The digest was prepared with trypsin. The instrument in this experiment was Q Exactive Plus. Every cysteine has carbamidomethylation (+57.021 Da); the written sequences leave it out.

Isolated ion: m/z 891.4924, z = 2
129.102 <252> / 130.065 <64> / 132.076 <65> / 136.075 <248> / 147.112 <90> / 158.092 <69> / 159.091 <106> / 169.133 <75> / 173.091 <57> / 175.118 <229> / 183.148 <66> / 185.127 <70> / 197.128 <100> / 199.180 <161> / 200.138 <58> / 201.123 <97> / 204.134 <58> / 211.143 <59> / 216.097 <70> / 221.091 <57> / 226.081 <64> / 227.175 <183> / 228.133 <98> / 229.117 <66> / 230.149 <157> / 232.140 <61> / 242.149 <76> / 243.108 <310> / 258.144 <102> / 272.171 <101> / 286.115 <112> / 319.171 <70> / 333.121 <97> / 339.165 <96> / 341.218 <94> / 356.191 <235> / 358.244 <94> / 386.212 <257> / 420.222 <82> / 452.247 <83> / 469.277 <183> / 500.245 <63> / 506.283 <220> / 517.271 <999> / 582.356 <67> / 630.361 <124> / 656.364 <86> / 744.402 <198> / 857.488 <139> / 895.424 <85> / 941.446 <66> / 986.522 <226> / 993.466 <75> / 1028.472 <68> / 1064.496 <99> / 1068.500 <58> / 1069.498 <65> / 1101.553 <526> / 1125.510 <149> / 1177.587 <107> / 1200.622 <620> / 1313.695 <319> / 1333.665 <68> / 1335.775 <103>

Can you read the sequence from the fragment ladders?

The precursor appears at m/z 891.4924 with charge 2+; its neutral mass is 1780.970 Da.

y series, C-terminal residue first, counted from water plus a proton (19.018):
y1 175.118: +156.100 = R
y2 232.140: +57.022 = G
y3 319.171: +87.031 = S
y4 420.222: +101.051 = T
y5 517.271: +97.049 = P
y6 630.361: +113.090 = L/I
y7 744.402: +114.041 = N
y8 857.488: +113.086 = L/I
y9 986.522: +129.034 = E
y10 1101.553: +115.031 = D
y11 1200.622: +99.069 = V
y12 1313.695: +113.073 = L/I
How far from the last y ion to MH+? 468.28 = a gap of unknown composition

b series, read from the N-terminus, starting from a proton (1.007):
b2 227.175: +226.168 = maybe L/I + L/I
b3 341.218: +114.043 = N
b4 469.277: +128.059 = Q
b5 582.356: +113.079 = L/I

Together the steps give [226.168 Da]NQLVDELNLPTSGR, with each open stretch written as its mass. Mass does not tell L from I, so L stands for either.

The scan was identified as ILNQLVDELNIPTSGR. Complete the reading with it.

226.168 = IL (calculated 226.168)
Its calculated mass is 1780.968 Da, and the precursor gives 1780.970.

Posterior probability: 0.99
Annotated peaks: 158.092 y1-NH3; 175.118 y1; 183.148 internal-IP-CO; 199.180 a2; 200.138 internal-LN-CO; 211.143 internal-IP; 227.175 b2; 228.133 internal-LN; 232.140 y2; 242.149 internal-QL; 243.108 internal-NQ; 319.171 y3; 341.218 b3; 356.191 internal-LNQ; 420.222 y4; 452.247 b4-NH3; 469.277 b4; 500.245 y5-NH3; 517.271 y5; 582.356 b5; 630.361 y6; 744.402 y7; 857.488 y8; 986.522 y9; 1101.553 y10; 1200.622 y11; 1313.695 y12